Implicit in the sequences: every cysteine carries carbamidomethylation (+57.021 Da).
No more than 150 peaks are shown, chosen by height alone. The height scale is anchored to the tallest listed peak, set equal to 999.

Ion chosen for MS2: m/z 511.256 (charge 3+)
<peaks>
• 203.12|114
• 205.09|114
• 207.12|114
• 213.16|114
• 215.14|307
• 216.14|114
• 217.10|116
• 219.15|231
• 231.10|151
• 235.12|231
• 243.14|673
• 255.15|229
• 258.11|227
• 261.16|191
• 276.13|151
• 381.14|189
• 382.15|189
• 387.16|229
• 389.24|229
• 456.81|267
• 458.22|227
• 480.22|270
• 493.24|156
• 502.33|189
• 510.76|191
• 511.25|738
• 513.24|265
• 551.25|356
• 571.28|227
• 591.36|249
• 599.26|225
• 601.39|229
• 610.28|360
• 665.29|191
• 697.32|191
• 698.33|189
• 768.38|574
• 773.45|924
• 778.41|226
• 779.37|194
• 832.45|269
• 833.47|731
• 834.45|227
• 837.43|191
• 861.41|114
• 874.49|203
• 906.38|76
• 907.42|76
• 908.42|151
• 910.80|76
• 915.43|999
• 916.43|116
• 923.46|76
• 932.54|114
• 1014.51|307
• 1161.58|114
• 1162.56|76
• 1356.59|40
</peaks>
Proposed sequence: IEQFVFASPHDNK
ID confidence: 99%
Also possible: nothing close
Calculated mass: 1530.7467 Da; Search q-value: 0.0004; Observed mass: 1530.746 Da; Residues the ladder does not order: I1-E2, S8-P9, H10-D11, N12-K13
Interpreted peaks: y8 at 915.43; b2 at 243.14; y7 at 768.38; y9 at 1014.51; a2 at 215.14; y4 at 513.24; y8²⁺ at 458.22; y2 at 261.16; y6 at 697.32; y10 at 1161.58

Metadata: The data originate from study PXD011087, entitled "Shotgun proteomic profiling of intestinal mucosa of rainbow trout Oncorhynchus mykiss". The sample was obtained from Oncorhynchus mykiss. Recorded for this sample: material: posterior intestinal mucosa; treatment: Yersinia ruckeri biotype 2 (A7959-11) bath exposure; time: 3 days post exposure; extract: FASP tryptic digest. Proteolysis: trypsin. The data come from TripleTOF 5600.